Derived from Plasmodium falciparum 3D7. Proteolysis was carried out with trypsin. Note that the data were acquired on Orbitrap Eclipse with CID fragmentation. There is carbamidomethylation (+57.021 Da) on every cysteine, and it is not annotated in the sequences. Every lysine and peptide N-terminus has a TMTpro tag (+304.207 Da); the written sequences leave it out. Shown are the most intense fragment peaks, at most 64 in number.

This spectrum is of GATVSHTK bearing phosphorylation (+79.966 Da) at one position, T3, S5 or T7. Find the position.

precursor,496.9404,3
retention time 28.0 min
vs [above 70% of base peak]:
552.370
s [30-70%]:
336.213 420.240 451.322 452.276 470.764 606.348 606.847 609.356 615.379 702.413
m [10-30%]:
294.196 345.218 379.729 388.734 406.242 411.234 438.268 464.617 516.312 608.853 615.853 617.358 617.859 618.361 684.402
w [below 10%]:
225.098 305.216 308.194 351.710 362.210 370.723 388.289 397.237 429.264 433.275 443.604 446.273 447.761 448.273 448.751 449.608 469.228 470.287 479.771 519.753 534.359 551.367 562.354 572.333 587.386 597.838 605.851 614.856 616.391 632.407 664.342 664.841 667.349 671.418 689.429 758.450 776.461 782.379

The residue carrying it is T3: GAT[Phospho]VSHTK. On the basis of y4++ at 388.734, y5++ at 438.268 and y4 at 776.461, the site that fits is T3, not S5. Compatible with y3++ at 345.218, y5++ at 438.268 and y2 at 552.370: T3. Not compatible: T7.

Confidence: 99%
Explained peaks:
451.322	y1
552.370	y2
689.429	y3
345.218	y3++
776.461	y4
388.734	y4++
438.268	y5++
433.275	b2
469.228	b6++
519.753	b7++
534.359	y2-H2O
671.418	y3-H2O
336.213	y3-H2O++
758.450	y4-H2O
379.729	y4-H2O++
429.264	y5-H2O++
516.312	b3-H3PO4
615.379	b4-H3PO4
702.413	b5-H3PO4
782.379	b5-H2O
420.240	b6-H3PO4++
470.764	b7-H3PO4++
225.098	int(SH)
305.216	tag ion